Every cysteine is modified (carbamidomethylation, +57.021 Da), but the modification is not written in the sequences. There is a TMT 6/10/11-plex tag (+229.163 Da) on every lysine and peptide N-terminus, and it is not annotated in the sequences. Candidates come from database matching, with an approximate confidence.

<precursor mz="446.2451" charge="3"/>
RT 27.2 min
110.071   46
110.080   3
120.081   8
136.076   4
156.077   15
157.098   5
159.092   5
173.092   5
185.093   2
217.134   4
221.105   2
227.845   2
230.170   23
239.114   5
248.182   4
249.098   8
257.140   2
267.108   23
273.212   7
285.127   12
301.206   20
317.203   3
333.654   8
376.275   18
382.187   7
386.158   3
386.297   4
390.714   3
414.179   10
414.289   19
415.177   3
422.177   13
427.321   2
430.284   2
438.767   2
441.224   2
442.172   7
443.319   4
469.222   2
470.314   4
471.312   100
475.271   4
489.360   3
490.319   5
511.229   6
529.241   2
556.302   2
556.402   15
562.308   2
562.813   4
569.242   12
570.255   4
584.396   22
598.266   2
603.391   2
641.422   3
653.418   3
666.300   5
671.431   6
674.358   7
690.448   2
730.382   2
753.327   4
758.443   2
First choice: ALGISPFHEH - almost certain
Modified residues: only the fixed ones
Chemical formula: C59[13C]4H94N15[15N]O16
Theoretical neutral mass: 1335.7138 Da
Error: -0.3 ppm
Backbone bonds with an ion: 8 of 9
Source protein: Transthyretin (TTR, P02766)
Residues: 101-110
Observed mass: 1335.713 Da
Matched peaks:
immonium H 110.07
immonium F 120.08
y1 156.08
int(SP-28) 157.10
int(SP) 185.09
tag ion 230.17
y2-18 267.11
a1 273.21
y4^2 285.13
b1 301.21
y5^2 333.65
int(PFH) 382.19
a2 386.30
int(FHE) 414.18
b2 414.29
y3 422.18
a3 443.32
int(SPFH) 469.22
b3 471.31
int(PFHE) 511.23
a4 556.40
y4 569.24
b4 584.40
b5-18 653.42
y5 666.30
b5 671.43
y6 753.33

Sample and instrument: Organism of origin: Homo sapiens. Vitreous lysed with protease and phosphatase inhibitors, acetone-precipitated, trypsin-digested, TMT-labelled, high-pH RP fractionated into 9 fractions, IMAC phosphopeptide enrichment; nanoLC-MS/MS on Orbitrap Exploris 480 with FAIMS, DDA HCD. Sample details: material: vitreous humor. The protein sample was treated with trypsin for digestion. For these measurements the instrument was Orbitrap Exploris 480 and fragmentation was done by HCD.